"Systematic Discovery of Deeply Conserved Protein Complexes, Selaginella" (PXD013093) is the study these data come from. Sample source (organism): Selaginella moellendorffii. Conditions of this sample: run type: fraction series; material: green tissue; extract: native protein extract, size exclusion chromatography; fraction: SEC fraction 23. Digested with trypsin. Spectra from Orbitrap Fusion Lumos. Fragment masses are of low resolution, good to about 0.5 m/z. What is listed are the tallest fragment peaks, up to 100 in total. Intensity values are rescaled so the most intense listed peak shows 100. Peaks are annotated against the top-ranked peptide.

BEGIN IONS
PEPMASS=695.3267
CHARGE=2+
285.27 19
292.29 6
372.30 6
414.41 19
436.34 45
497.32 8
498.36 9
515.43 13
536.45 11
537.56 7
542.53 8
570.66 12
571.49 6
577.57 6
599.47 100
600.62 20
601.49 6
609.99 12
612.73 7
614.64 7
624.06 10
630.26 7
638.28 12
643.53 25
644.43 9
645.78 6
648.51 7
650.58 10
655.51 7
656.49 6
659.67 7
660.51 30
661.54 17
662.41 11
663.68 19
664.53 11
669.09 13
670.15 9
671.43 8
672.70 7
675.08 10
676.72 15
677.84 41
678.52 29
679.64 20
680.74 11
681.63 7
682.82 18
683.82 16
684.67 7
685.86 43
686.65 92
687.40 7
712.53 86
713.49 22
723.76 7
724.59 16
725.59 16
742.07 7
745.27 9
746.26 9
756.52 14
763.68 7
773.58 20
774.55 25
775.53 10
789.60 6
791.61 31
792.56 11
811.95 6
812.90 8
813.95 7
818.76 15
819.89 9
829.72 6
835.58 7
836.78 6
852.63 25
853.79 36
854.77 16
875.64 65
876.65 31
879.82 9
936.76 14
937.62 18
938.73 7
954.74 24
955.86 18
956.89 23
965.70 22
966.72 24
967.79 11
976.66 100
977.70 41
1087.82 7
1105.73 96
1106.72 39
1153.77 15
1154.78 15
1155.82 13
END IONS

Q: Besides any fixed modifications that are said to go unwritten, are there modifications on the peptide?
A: Yes. On the peptide: oxidation on M10.

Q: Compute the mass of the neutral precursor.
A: The value is 1388.639 Da, the product of (m/z − 1.00728) and 2.

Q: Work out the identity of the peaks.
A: 976.66 = y7 | 599.47 = y4 | 1105.73 = y8 | 686.65 = prec-H2O^2 | 712.53 = y5 | 875.64 = y6 | 436.34 = y3 | 977.70 = y7 iso1 | 1106.72 = y8 iso1 | 791.61 = b7 | 876.65 = y6 iso1 | 660.51 = b6-H2O | 678.52 = b6 | 774.55 = b7-NH3 | 954.74 = b8 | 713.49 = y5 iso1 | 600.62 = y4 iso1 | 773.58 = b7-H2O | 285.27 = b3 | 414.41 = b4 | 955.86 = b8 iso1 | 937.62 = b8-NH3 | 661.54 = b6-H2O iso1 | 515.43 = b5 | 609.99 = y9^2 | 792.56 = b7 iso1 | 775.53 = b7-NH3 iso1 | 498.36 = b5-NH3 | 938.73 = b8-NH3 iso1 | 763.68 = a7 | 1087.82 = y8-H2O

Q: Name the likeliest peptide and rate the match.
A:
1) NGLETYLYNM(+15.99)R (very high, 99%)

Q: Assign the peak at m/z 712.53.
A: Peak m/z 712.53 -> y5: the last 5 residues (LYNMR), charge 1+.

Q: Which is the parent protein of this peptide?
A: Uncharacterized protein (SELMODRAFT_444846, D8SDD9), residues 564 to 574; the same sequence is also encoded elsewhere (other genes: 1).

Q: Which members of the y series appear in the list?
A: y3, y4, y5, y6, y7, y8 and y9.

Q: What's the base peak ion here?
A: Peak at m/z 976.66, assigned y7: the last 7 residues (TYLYNMR), charge 1+.